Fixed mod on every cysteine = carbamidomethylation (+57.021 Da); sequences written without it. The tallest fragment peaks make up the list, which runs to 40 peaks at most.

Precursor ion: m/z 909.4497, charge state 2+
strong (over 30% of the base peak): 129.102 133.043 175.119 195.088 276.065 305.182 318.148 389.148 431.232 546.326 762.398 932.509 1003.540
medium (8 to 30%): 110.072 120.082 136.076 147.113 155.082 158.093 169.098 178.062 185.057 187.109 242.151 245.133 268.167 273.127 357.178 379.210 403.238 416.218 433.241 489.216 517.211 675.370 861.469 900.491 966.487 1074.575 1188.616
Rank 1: CDLGALNAAAVSELQTGK
Estimated confidence: 0.90
Other contenders: none
Precursor error: -7.7 ppm | Intensity explained: 61% | Protein match: Signal recognition particle subunit SRP72 (NCU01455, A3RNH7) | Protein positions: 346-363 | Species: Neurospora crassa | Neutral mass: 1816.885 Da | Order not fixed by the main ion series: C1-D2, G4-A5, T16-G17
Marked peaks: y1 = 147.113 | y3 = 305.182 | y4 = 433.241 | y5 = 546.326 | y6 = 675.370 | y7 = 762.398 | y8 = 861.469 | y9 = 932.509 | y10 = 1003.540 | y11 = 1074.575 | y12 = 1188.616 | b2 = 276.065 | b3 = 389.148 | b5 = 517.211 | y1-H2O = 129.102 | y2-NH3 = 187.109 | y4-NH3 = 416.218 | a1 = 133.043 | a5 = 489.216 | internal LQ = 242.151 | internal DLGA = 357.178

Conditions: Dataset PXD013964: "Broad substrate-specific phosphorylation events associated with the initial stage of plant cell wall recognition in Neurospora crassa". The sample comes from Neurospora crassa. Peptides were generated by digestion with trypsin. Mass spectrometer: Q Exactive.